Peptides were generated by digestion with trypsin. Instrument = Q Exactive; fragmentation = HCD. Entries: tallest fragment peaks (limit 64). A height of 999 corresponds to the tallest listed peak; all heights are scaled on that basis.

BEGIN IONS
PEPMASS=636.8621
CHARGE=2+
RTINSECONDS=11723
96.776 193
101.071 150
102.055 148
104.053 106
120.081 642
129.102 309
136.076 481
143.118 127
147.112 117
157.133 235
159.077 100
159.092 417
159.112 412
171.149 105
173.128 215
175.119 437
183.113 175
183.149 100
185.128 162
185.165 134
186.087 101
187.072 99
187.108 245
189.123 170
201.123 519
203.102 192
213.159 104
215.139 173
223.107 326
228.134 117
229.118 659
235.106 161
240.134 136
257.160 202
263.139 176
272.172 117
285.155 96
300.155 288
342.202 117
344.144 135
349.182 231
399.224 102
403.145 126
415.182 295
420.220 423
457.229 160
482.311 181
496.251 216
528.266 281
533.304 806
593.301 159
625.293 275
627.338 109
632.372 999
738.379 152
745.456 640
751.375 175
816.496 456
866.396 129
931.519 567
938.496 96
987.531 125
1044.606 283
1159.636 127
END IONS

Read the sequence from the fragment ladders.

Precursor m/z 636.8621, charge 2+, neutral mass 1271.710 Da.

The y-ion series, read from the C-terminus, with a start of 19.018 (water plus a proton):
y1 175.119: +156.101 = R
y3 349.182: +174.063 = tentatively S + S
y4 420.220: +71.038 = A
y5 533.304: +113.084 = L/I
y6 632.372: +99.068 = V
y7 745.456: +113.084 = L/I
y8 816.496: +71.040 = A
y9 931.519: +115.023 = D
y10 1044.606: +113.087 = L/I
y11 1159.636: +115.030 = D
Gap from the last y ion to MH+: 113.08 = L/I

From the N-terminus, the b series, with one proton (1.007) as its origin:
b2 229.118: +228.111 = perhaps D + L/I, or E + V, or M + P (order unknown)
b3 342.202: +113.084 = L/I
b4 457.229: +115.027 = D
b5 528.266: +71.037 = A

From these steps alone: LDLDALVLA<174.063>R. Leu and Ile weigh the same, so both are written L.

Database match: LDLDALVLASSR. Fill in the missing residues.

SS weighs 174.064, for the gap of 174.063.
The peptide's calculated mass is 1271.709 Da.

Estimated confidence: firm, 99%
Labelled peaks:
157.133: internal-AL-CO
159.077: internal-AS
175.119: y1
185.128: internal-AL
185.165: internal-LV-CO
187.072: internal-DA
201.123: a2
213.159: internal-LV
229.118: b2
300.155: internal-LDA
342.202: b3
344.144: internal-DLD
349.182: y3
399.224: internal-DALV
415.182: internal-DLDA
420.220: y4
457.229: b4
528.266: b5
533.304: y5
632.372: y6
745.456: y7
816.496: y8
931.519: y9
1044.606: y10
1159.636: y11